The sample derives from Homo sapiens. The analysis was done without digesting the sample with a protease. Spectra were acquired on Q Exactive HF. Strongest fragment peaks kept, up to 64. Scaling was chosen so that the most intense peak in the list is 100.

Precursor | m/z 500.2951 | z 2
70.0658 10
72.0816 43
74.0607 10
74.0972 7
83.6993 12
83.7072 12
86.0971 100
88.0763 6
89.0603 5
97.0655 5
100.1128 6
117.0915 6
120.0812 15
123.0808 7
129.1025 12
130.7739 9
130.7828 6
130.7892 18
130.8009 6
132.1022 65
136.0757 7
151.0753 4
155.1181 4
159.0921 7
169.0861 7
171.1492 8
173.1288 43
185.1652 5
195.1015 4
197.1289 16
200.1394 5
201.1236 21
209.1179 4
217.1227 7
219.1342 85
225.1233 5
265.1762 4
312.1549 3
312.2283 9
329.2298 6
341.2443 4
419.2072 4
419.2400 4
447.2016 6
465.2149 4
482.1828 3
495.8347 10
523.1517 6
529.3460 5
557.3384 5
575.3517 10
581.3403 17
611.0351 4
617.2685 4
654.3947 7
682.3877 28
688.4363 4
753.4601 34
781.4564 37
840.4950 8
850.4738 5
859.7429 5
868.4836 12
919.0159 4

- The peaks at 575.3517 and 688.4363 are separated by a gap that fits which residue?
  The spacing of 113.0846 matches leucine or isoleucine (L/I), whose residue mass is 113.0841.

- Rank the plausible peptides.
  [Gln->pyro-Glu]-QLSLRTVSL [near certain]

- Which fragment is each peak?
  132.1022 [y1], 219.1342 [y2], 575.3517 [y5], 688.4363 [y6], 225.1233 [b2], 312.1549 [b3], 581.3403 [b5], 682.3877 [b6], 781.4564 [b7], 868.4836 [b8], 201.1236 [y2-H2O], 557.3384 [y5-H2O], 850.4738 [b8-H2O], 197.1289 [a2], 654.3947 [a6], 753.4601 [a7], 840.4950 [a8], 72.0816 [imm(V)], 74.0607 [imm(T)], 86.0971 [imm(L/I)]

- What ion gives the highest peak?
  m/z 86.0971 is imm(L/I): the immonium ion of leucine or isoleucine.

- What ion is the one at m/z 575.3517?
  The peak at m/z 575.3517 is the ion y5, which here means the last 5 residues (RTVSL), charge 1+.

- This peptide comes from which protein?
  Nucleophosmin (NPM1, P06748), residues 41 to 49.